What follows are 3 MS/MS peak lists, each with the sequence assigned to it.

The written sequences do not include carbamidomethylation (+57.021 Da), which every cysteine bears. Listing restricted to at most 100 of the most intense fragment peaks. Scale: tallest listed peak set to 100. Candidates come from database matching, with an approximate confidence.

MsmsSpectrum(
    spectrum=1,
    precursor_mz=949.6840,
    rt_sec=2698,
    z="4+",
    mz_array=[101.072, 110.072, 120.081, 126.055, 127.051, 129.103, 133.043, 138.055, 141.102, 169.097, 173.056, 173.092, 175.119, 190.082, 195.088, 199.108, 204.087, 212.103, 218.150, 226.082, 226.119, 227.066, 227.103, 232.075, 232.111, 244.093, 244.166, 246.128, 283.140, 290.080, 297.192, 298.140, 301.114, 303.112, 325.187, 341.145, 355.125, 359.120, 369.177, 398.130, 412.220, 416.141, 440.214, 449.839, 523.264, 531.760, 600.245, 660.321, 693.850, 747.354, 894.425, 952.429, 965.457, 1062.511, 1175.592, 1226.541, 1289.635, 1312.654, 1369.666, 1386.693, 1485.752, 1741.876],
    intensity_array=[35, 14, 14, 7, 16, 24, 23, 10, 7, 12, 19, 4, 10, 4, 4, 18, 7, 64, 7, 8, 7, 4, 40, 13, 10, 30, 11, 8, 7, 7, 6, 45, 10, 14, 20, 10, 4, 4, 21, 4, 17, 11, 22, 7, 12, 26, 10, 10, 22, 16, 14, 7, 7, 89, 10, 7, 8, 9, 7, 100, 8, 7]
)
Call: GDQDAGACEVNHLACLPEAAACVPNLPAFSHGGFSR [0.90]
Modified residues: only the fixed ones | Elemental formula: C160H243N49O53S3 | Calculated monoisotopic mass: 3794.6988 Da | Bond coverage: 14 of 35 | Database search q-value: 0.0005 | Protein match: Amine oxidase (G6PC1, F7DLT3) | Protein positions: 755-790
Matched peaks: y13 1386.693; y10 1062.511; int. PN 212.103; int. PEA 298.140; int. PE 227.103; immonium Q 101.072; int. DQ 244.093; y10^2 531.760; immonium C(cam) 133.043; y13^2 693.850; int. PEAAA 440.214; int. PEAA 369.177; int. PNL 325.187; b2 173.056; int. PE-CO 199.108; y7 747.354; immonium H 110.072; y8 894.425; immonium F 120.081; int. AAC 303.112; int. AC 232.075; y5 523.264; int. PA 169.097; b4 416.141; y6 660.321; int. PEAAAC 600.245; b3 301.114; y1 175.119; y11 1175.592; y14 1485.752; y12 1289.635; int. PA-CO 141.102; y9 965.457; y13-NH3 1369.666; int. CE 290.080; int. HG 195.088; int. DQD 359.120; b4-H2O 398.130

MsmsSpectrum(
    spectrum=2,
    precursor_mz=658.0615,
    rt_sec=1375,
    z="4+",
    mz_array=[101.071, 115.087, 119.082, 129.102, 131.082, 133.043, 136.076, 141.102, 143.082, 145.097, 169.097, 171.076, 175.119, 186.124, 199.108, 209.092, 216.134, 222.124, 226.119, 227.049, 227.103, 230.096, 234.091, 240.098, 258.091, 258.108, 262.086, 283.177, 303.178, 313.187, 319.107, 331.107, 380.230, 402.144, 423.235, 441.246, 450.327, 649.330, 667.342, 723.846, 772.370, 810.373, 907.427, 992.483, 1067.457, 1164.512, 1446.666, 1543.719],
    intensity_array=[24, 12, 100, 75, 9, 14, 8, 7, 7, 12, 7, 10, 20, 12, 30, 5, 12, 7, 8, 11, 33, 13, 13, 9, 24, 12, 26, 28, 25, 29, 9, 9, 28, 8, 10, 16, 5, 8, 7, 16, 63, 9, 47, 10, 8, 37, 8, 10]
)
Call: TCSAPEPSKQPPGKPCPGSAYEQR [0.90]
Modified residues: only the fixed ones | Elemental formula: C110H173N33O38S2 | Calculated monoisotopic mass: 2628.2061 Da | Bond coverage: 10 of 23 | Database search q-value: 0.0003 | Protein match: Complement factor properdin (CFP, F6SP74) | Protein positions: 222-245
Matched peaks: y14^2 772.370; y8 907.427; y10 1164.512; int. PSK 313.187; int. PPGK 380.230; int. PGK 283.177; b2 262.086; y2 303.178; immonium Q 101.071; y1 175.119; y13^2 723.846; int. PSKQ 441.246; immonium C(cam) 133.043; a2 234.091; y14 1543.719; y18^2 992.483; int. CSA 319.107; y7 810.373; b3-H2O 331.107; immonium Y 136.076; b4-H2O 402.144; y9 1067.457; int. PEPSKQ 667.342

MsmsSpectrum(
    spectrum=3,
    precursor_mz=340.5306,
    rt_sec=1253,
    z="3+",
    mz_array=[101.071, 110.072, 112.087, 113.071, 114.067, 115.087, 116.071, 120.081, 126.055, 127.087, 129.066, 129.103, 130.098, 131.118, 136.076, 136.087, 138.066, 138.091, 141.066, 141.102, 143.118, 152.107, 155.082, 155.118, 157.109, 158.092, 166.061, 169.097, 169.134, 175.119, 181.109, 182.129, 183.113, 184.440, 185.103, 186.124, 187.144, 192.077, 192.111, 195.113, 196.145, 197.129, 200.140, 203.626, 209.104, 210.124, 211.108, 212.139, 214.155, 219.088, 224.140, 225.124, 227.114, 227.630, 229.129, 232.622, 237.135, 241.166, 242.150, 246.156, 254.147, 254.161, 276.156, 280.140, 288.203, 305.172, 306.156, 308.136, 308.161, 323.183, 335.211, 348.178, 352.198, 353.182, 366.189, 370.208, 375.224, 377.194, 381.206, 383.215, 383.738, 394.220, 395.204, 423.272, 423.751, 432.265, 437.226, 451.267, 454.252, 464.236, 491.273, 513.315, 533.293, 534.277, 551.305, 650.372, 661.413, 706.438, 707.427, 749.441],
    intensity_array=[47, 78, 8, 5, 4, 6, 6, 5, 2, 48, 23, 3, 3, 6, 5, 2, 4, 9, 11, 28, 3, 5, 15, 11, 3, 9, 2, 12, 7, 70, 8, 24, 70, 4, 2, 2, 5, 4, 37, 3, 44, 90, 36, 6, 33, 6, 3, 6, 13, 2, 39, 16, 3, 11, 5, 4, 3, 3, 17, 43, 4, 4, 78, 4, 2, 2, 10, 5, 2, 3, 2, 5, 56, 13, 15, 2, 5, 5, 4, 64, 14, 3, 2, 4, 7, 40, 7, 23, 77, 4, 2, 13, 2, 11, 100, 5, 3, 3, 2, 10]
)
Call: QLQVPAHAR [0.99]
Modified residues: none | Elemental formula: C44H74N16O12 | Calculated monoisotopic mass: 1018.5672 Da | Bond coverage: 7 of 8 | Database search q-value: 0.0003
Matched peaks: y5 551.305; int. VP 197.129; immonium H 110.072; y5^2 276.156; y4 454.252; y1 175.119; y3 383.215; b3-H2O 352.198; a1 101.071; y2 246.156; b2-H2O 224.140; y3^2 192.111; int. AH 209.104; int. PA-CO 141.102; b4-H2O 451.267; b2 242.150; b2-NH3 225.124; y3-NH3 366.189; a2 214.155; b3-NH3 353.182; int. PA 169.097; y5-NH3 534.277; y4^2 227.630; int. PAH 306.156; y1-NH3 158.092; immonium R-NH3 112.087; int. AH-CO 181.109; int. VP-CO 169.134; y4-NH3 437.226; int. PAHA 377.194; y2-NH3 229.129; y6 650.372; int. AHA 280.140; y7-NH3^2 381.206; y1-H2O 157.109; b3 370.208

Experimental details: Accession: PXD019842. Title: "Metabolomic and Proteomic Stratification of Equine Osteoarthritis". The sample analysed here came from Equus caballus. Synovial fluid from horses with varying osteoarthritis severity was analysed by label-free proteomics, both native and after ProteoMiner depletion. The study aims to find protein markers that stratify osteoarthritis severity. Peptides were produced with trypsin as the protease. Mass spectrometer used: Q Exactive.